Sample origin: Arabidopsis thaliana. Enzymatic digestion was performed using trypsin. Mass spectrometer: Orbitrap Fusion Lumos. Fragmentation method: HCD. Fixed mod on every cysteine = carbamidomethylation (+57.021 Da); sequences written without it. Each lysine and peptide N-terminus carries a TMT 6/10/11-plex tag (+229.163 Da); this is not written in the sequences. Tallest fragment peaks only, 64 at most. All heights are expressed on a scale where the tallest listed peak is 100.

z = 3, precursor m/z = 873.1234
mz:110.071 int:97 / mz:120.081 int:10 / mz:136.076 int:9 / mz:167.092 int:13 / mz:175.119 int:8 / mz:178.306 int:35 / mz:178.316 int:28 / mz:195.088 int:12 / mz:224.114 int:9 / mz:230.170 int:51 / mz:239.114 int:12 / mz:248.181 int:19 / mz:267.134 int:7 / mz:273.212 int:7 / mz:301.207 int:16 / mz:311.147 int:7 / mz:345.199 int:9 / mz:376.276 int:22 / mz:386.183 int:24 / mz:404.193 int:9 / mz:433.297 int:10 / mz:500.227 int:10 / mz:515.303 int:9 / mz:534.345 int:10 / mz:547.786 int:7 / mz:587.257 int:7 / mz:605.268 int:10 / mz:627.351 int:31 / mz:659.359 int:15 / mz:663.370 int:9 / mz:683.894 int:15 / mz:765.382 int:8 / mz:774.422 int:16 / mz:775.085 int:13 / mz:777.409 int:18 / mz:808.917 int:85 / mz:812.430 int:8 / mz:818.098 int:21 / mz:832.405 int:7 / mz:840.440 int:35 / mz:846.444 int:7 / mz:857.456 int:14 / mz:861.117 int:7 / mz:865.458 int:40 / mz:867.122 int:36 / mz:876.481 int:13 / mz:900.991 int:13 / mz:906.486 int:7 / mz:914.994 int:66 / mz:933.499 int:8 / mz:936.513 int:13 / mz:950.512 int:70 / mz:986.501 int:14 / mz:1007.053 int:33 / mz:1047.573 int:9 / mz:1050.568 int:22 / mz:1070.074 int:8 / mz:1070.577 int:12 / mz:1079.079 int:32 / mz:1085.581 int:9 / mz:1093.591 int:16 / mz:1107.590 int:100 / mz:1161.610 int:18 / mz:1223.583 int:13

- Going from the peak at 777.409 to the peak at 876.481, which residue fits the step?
  A difference of 99.072 is observed; it matches valine (V), residue mass 99.068.

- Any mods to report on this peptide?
  The answer is no.

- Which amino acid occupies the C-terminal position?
  Phenylalanine [F].

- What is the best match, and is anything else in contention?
  1. ASFQNVGLDRPSDLVALSGGHTF (99%)

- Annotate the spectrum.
  b20^2 (1107.590), imm. H (110.071), b13^2 (808.917), b16^2 (950.512), b15^2 (914.994), cleaved tag (230.170), b14^2 (865.458), p-H2O^3 (867.122), b17^2 (1007.053), b19^2 (1079.079), y3-H2O (386.183), b18^2 (1050.568), b9 (1161.610), b5 (777.409), b1 (301.207), b10^2 (659.359), int. GH-CO (167.092), b6 (876.481), int. HT (239.114), int. GH (195.088), b19-H2O^2 13C (1070.577), y6 (605.268), imm. F (120.081), y5-H2O (500.227), y3 (404.193), b4 (663.370), b7 (933.499), b19-H2O^2 (1070.074), a1 (273.212), b15-NH3^2 (906.486), y2 (267.134), y6-H2O (587.257)

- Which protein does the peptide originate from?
  Peroxidase 32 (PER32, Q9LHB9), residues 179 to 201 (other genes whose proteins hold it: 2).